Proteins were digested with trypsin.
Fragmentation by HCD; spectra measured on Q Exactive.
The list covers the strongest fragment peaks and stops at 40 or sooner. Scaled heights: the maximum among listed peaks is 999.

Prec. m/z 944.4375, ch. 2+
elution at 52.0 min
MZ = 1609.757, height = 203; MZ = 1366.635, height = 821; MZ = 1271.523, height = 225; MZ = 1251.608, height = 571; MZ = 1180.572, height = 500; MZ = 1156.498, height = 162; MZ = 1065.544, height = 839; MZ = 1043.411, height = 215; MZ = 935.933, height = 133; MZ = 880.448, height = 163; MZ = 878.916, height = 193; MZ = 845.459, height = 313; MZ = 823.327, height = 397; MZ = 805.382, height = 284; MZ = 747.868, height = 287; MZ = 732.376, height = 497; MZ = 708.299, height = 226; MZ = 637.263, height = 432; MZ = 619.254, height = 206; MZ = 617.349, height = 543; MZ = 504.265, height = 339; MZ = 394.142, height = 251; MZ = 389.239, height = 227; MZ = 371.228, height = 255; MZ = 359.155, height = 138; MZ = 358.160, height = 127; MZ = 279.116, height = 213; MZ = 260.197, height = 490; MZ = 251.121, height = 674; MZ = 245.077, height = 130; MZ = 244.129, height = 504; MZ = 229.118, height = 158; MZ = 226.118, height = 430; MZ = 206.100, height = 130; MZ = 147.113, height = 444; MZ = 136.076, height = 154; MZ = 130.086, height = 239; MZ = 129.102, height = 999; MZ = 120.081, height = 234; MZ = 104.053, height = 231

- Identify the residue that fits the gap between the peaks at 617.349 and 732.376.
  The spacing comes out at 115.027. That corresponds to aspartate (D), residue mass 115.027.

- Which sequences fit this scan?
  1) MFDKN(deam)ADGYIDLDELK: 99%

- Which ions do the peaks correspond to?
  y1 147.113
y2 260.197
y3 389.239
y4 504.265
y5 617.349
y6 732.376
y7 845.459
y9 1065.544
y10 1180.572
y11 1251.608
y12 1366.635
y13^2 747.868
y14 1609.757
y14^2 805.382
y15^2 878.916
b2 279.116
b3 394.142
b5 637.263
b6 708.299
b7 823.327
b9 1043.411
b10 1156.498
b11 1271.523
y1-H2O 129.102
y1-NH3 130.086
y3-H2O 371.228
b5-H2O 619.254
a2 251.121
int. ID 229.118
int. DK 244.129
int. DE 245.077
int. LDE 358.160
int. DKN(deam) 359.155
immonium M 104.053
immonium F 120.081
immonium Y 136.076

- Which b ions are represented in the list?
  b2, b3, b5, b6, b7, b9, b10 and b11.

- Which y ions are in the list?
  y1, y2, y3, y4, y5, y6, y7, y9, y10, y11, y12, y13, y14 and y15.

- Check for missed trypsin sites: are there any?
  1; cleavage was missed after K4.

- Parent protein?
  Troponin C, slow skeletal and cardiac muscles (TNNC1, P63316), residues 103 to 118.